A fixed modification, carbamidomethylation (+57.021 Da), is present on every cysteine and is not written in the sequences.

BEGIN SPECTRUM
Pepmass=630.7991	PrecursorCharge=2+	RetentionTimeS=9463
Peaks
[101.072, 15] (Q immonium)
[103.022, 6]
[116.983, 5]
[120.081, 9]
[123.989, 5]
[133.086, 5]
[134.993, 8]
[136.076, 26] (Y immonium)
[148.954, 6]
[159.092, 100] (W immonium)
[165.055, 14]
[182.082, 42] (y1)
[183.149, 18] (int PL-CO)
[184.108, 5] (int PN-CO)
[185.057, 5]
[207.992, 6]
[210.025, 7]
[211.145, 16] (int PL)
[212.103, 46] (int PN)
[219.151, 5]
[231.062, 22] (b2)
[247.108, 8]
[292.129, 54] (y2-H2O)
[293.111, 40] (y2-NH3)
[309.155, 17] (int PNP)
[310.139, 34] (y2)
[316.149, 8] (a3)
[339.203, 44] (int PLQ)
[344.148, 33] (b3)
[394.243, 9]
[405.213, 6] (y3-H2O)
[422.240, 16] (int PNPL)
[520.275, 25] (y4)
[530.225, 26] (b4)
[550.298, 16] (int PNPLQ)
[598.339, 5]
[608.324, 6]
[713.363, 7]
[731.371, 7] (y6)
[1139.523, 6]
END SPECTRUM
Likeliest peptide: DDIWPNPLQY, probability 75%; else DDLWPNPLQY, probability 25%
Leucine and isoleucine cannot be told apart here.
Neutral mass: 1259.584 Da

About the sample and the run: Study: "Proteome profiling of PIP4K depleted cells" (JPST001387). Organism of origin: Homo sapiens. Experimental condition: strain: U2OS; material: cells. Cleavage enzyme: trypsin. Acquisition instrument: Q Exactive.